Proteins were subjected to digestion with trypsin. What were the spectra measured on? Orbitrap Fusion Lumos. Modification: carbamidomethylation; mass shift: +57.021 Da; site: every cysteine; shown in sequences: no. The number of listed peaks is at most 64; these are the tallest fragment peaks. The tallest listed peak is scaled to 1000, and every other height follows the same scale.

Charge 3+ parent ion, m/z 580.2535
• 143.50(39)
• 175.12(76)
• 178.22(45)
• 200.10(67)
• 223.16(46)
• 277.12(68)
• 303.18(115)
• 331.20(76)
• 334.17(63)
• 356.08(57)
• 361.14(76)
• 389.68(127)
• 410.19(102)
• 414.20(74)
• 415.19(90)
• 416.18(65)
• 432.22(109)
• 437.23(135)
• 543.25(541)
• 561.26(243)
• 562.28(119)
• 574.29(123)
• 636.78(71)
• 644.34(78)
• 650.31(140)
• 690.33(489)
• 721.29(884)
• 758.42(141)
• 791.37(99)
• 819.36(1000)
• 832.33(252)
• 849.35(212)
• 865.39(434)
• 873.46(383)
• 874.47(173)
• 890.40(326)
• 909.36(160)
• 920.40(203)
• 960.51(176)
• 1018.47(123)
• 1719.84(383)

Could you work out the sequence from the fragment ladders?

In neutral form, the 3+ precursor at m/z 580.2535 has a mass of 1737.739 Da.

The y ions, taken from the C-terminus, build up from water plus a proton (19.018):
y1 175.12: +156.10 = R
y2 303.18: +128.06 = Q
y3 432.22: +129.04 = E
y4 561.26: +129.04 = E
y5 721.29: +160.03 = C(+57.02)
y6 849.35: +128.06 = Q
y7 920.40: +71.05 = A
The whole peptide (MH+) lies 818.35 above the last y ion, matching an open gap

b ions, from the N-terminus, starting at a proton (1.007):
b? 543.25: +542.24 = an open gap
b? 690.33: +147.08 = F
b? 819.36: +129.03 = E
b? 890.40: +71.04 = A
b? 1018.47: +128.07 = Q

These steps get as far as [542.24 Da]FEAQCEEQR, leaving the gaps open.

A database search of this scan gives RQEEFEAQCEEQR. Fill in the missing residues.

RQEE accounts for the 542.24 gap (calc. 542.245).
The whole peptide comes to 1737.738 Da, against 1737.739 measured.

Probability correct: 0.99
Peak annotations: b6 (819.36), y5 (721.29), b4 (543.25), b5 (690.33), b7 (890.40), y6-NH3 (832.33), y4 (561.26), y6 (849.35), y7 (920.40), b8 (1018.47), y2 (303.18), y3 (432.22), b6^2+ (410.19), a6 (791.37), y3-NH3 (415.19), y1 (175.12), y5^2+ (361.14), internal EF (277.12), internal AQ (200.10), y6-H2O^2+ (416.18)
Likely also present: HFEVHQSPSASTVSPK/3 at m/z 579.96, with y3 (331.20), b5 (650.31), b7 (865.39), y10 (960.51)